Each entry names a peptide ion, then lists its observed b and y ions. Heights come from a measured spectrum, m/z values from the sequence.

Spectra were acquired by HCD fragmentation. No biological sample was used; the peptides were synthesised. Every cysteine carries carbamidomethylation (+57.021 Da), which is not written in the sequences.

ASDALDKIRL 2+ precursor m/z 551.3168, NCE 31
(132.102, 14) (y1)
(159.076, 26) (b2)
(274.103, 66) (b3)
(288.203, 22) (y2)
(322.708, 3) (y5^2)
(345.140, 55) (b4)
(379.250, 11) (y6^2)
(401.287, 24) (y3)
(414.769, 65) (y7^2)
(458.225, 12) (b5)
(472.282, 77) (y8^2)
(485.769, 32) (b9^2)
(515.798, 93) (y9^2)
(529.382, 48) (y4)
(573.251, 9) (b6)
(644.409, 100) (y5)
(701.346, 3) (b7)
(757.493, 63) (y6)
(814.430, 5) (b8)
(828.530, 28) (y7)
(943.557, 41) (y8)
(1030.589, 7) (y9)

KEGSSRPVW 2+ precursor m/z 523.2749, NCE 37
(205.097, 8) (y1)
(258.145, 5) (b2)
(304.166, 2) (y2)
(401.218, 10) (y3)
(421.230, 2) (b8^2)
(557.319, 2) (y4)
(644.352, 5) (y5)
(645.331, 4) (b6)
(731.383, 15) (y6)
(788.405, 95) (y7)
(841.453, 2) (b8)
(917.448, 100) (y8)

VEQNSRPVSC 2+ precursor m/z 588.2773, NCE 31
(179.048, 45) (y1)
(229.118, 38) (b2)
(266.081, 69) (y2)
(462.202, 18) (y4)
(618.303, 13) (y5)
(705.335, 43) (y6)
(714.353, 25) (b6)
(819.378, 78) (y7)
(910.474, 19) (b8)
(947.436, 100) (y8)

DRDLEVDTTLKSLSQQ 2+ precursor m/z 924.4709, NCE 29
(147.076, 24) (y1)
(272.135, 7) (b2)
(275.135, 25) (y2)
(362.167, 37) (y3)
(387.162, 19) (b3)
(475.251, 9) (y4)
(500.246, 10) (b4)
(523.243, 2) (b9^2)
(562.283, 27) (y5)
(629.289, 32) (b5)
(643.833, 3) (b11^2)
(687.349, 42) (b12^2)
(690.378, 42) (y6)
(728.357, 40) (b6)
(743.891, 23) (b13^2)
(787.407, 19) (b14^2)
(803.462, 15) (y7)
(843.384, 85) (b7)
(851.436, 48) (b15^2)
(866.957, 54) (y15^2)
(904.510, 12) (y8)
(944.432, 27) (b8)
(1005.557, 30) (y9)
(1045.480, 37) (b9)
(1120.584, 14) (y10)
(1158.564, 100) (b10)
(1219.653, 8) (y11)
(1286.659, 92) (b11)
(1348.695, 2) (y12)
(1373.691, 16) (b12)
(1461.780, 3) (y13)
(1486.775, 23) (b13)
(1573.807, 17) (b14)
(1576.807, 4) (y14)

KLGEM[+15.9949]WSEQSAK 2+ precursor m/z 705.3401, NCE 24
(147.113, 42) (y1)
(218.150, 27) (y2)
(242.186, 27) (b2)
(305.182, 30) (y3)
(428.250, 17) (b4)
(433.241, 27) (y4)
(491.719, 3) (y8^2)
(556.240, 5) (y9^2)
(562.283, 12) (y5)
(575.286, 8) (b5)
(584.751, 5) (y10^2)
(596.769, 14) (b10^2)
(632.287, 12) (b11^2)
(641.293, 80) (y11^2)
(649.315, 31) (y6)
(761.365, 12) (b6)
(835.394, 30) (y7)
(848.397, 11) (b7)
(977.440, 31) (b8)
(982.430, 28) (y8)
(1105.498, 23) (b9)
(1111.472, 9) (y9)
(1168.494, 100) (y10)
(1192.530, 22) (b10)
(1263.567, 36) (b11)
(1281.578, 58) (y11)

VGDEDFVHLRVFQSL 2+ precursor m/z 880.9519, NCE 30
(272.124, 15) (b3)
(516.194, 14) (b5)
(584.791, 28) (b10^2)
(634.325, 16) (b11^2)
(707.859, 15) (b12^2)
(745.394, 14) (y12^2)
(749.430, 42) (y6)
(771.889, 66) (b13^2)
(815.405, 24) (b14^2)
(831.418, 20) (y14^2)
(862.515, 45) (y7)
(899.389, 16) (b8)
(999.573, 100) (y8)
(1098.642, 38) (y9)
(1267.643, 18) (b11)
(1360.737, 14) (y11)
(1414.711, 13) (b12)